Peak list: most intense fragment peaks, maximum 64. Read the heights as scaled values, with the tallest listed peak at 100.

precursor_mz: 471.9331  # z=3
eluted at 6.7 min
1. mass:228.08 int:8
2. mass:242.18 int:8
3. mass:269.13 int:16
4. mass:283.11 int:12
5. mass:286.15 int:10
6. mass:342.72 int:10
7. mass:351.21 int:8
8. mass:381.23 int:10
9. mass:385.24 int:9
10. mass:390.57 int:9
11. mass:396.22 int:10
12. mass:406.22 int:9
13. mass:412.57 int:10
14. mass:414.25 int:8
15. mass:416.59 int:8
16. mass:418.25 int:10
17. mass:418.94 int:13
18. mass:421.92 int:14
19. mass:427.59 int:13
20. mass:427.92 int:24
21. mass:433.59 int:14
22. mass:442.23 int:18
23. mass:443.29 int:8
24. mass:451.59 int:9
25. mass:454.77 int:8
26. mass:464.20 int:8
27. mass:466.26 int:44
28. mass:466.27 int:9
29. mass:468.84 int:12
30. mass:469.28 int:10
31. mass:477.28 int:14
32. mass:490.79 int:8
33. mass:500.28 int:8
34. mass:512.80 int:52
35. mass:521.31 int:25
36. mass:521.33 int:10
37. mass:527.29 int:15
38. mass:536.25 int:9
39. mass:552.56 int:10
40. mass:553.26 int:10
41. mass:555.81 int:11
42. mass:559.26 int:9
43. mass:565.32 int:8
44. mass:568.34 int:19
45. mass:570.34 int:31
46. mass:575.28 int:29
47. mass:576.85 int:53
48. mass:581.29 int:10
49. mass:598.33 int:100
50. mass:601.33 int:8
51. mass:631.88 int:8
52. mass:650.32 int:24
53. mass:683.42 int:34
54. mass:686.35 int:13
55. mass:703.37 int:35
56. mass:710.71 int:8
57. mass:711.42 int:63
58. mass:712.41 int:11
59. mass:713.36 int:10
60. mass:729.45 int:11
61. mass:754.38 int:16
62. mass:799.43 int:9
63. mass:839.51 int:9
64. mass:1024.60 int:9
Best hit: ERLQALKNAKQD
Confidence: 99%
Formula: C59H104N20O20 | Bond coverage: 8 of 11 | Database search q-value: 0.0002 | Protein: CAAX prenyl protease 1 homolog (Zmpste24, Q80W54) | Organism: Mus musculus
Peak identities: y5 at 575.28, y6 at 703.37, b2 at 286.15, b4 at 527.29, b5 at 598.33, b6 at 711.42, b7 at 839.51, b8^2+ at 477.28, b9 at 1024.60, b9^2+ at 512.80, b10^2+ at 576.85, y6-17 at 686.35, y7-17 at 799.43, b3-18 at 381.23, b10-17^2+ at 568.34, b11-18^2+ at 631.88, a5 at 570.34, a6 at 683.42, parent-17^3+ at 466.26

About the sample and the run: The sample material stems from Mus musculus. The peptides went into the measurement without being digested by a protease. MS instrument: timsTOF HT.